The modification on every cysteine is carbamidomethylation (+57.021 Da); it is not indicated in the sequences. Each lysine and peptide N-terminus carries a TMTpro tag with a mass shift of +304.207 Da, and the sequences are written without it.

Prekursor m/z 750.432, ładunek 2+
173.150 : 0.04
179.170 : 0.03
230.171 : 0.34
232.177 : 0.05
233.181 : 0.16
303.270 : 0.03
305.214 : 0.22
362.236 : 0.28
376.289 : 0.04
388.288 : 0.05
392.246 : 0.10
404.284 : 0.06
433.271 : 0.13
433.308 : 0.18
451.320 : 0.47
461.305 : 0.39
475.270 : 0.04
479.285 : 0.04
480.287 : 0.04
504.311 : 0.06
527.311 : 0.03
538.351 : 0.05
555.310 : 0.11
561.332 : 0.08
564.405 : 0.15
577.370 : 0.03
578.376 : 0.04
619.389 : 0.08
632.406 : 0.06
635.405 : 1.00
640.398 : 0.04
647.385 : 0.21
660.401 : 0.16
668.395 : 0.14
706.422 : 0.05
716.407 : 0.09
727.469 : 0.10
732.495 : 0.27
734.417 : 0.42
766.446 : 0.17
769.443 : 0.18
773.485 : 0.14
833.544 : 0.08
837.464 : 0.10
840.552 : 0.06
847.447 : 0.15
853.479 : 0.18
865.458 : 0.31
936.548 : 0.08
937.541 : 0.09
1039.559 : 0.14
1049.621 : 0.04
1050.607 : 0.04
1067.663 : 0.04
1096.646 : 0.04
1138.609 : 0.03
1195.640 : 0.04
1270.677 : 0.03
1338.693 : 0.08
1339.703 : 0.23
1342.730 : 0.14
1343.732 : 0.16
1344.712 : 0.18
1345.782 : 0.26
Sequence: GVWSMPSK (0.99)
Modifications: only the fixed ones; Formula: C56[13C]14H112N12[15N]4O17S; Theoretical neutral mass: 1498.8463 Da; Share of listed intensity explained: 51%; Bonds covered: 7 of 7; Protein: Palmitoyl-protein thioesterase ABHD10, mitochondrial (ABHD10, Q9NUJ1); Protein's organism: Homo sapiens; Order not fixed by the main ion series: none
Fragment matches: 305.214: tag ion; 362.236: b1; 433.308: a2; 451.320: y1; 461.305: b2; 538.351: y2; 619.389: a3; 635.405: y3; 647.385: b3; 706.422: a4; 716.407: b4-H2O; 734.417: b4; 766.446: y4; 837.464: a5; 847.447: b5-H2O; 853.479: y5; 865.458: b5; 1039.559: y6

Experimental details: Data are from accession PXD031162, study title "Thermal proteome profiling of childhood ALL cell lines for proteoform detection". The analysed material came from Homo sapiens. Enzymatic digestion was performed using trypsin. MS/MS on Q Exactive HF, fragmentation by HCD.